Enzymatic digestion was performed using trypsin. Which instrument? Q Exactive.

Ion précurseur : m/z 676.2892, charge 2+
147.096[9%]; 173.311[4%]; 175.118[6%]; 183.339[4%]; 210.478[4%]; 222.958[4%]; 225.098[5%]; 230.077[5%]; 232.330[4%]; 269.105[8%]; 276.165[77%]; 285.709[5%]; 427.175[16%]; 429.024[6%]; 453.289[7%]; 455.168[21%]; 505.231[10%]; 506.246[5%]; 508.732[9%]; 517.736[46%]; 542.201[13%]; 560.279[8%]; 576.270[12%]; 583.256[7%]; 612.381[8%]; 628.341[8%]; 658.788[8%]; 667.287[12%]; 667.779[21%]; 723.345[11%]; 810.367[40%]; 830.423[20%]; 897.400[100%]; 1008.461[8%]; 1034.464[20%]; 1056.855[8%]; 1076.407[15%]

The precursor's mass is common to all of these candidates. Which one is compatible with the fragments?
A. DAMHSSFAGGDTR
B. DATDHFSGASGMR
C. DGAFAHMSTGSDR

Option A. Matched b and y ions per candidate: 13 for A, 2 for B and 1 for C.

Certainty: confident
What each peak is:
m/z 175.12: y1
m/z 225.10: int HS
m/z 230.08: int GGD
m/z 269.11: int MH
m/z 276.17: y2
m/z 427.18: a4
m/z 455.17: b4
m/z 505.23: y5
m/z 508.73: y10-18^2
m/z 517.74: y10^2
m/z 542.20: b5
m/z 576.27: y6
m/z 583.26: y11^2
m/z 667.29: precursor-18^2
m/z 667.78: precursor-17^2
m/z 723.35: y7
m/z 810.37: y8
m/z 897.40: y9
m/z 1034.46: y10
m/z 1076.41: b11